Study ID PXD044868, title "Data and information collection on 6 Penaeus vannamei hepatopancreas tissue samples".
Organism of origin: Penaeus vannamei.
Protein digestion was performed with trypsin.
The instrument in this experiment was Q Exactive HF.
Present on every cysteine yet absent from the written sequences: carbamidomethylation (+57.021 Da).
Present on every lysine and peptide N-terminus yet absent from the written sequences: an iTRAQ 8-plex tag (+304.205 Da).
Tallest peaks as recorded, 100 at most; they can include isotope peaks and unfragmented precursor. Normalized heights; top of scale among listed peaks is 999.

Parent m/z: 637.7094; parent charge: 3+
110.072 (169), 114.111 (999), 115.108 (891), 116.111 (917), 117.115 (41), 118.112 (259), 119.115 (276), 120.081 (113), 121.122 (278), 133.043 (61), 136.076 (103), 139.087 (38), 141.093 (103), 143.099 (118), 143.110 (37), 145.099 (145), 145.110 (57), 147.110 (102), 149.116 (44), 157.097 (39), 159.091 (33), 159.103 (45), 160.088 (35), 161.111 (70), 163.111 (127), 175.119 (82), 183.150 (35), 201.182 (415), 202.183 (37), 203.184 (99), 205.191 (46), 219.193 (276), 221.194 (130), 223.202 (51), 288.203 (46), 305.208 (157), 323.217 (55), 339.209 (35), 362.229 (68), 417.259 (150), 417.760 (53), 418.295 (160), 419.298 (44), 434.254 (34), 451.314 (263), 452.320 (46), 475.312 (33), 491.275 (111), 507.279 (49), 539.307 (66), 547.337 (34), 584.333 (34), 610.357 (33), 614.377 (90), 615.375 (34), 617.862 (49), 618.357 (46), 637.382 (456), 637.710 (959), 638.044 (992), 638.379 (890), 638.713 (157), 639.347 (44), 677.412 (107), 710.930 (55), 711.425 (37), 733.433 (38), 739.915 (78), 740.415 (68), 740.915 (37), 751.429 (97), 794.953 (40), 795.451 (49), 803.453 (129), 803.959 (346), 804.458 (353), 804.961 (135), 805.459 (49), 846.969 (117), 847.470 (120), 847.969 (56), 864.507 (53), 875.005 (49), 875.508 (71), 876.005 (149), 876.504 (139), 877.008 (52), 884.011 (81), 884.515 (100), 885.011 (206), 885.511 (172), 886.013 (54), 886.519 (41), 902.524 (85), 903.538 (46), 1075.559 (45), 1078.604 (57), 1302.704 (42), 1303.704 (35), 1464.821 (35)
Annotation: y1 (451.314), y3 (677.412), y3(2+) (339.209), y4(2+) (417.259), y9(2+) (710.930), b1 (362.229), b2 (491.275), b4 (751.429), b5 (864.507), b7 (1078.604), b8(2+) (617.862), a3 (610.357), precursor(3+) (637.710), reporter ion (114.111), reporter ion (115.108), reporter ion (116.111), reporter ion (117.115), reporter ion (118.112), reporter ion (119.115), reporter ion (121.122), y4(2+) isotope (417.760), y1 isotope (452.320), precursor(3+) isotope (638.044), precursor(3+) 2nd isotope (638.379), precursor(3+) 3rd isotope (638.713), y9(2+) isotope (711.425)
Peptide: GEFLLVDRPEK (firm, 99%)
Error: -1.2 ppm
Matched intensity: 53%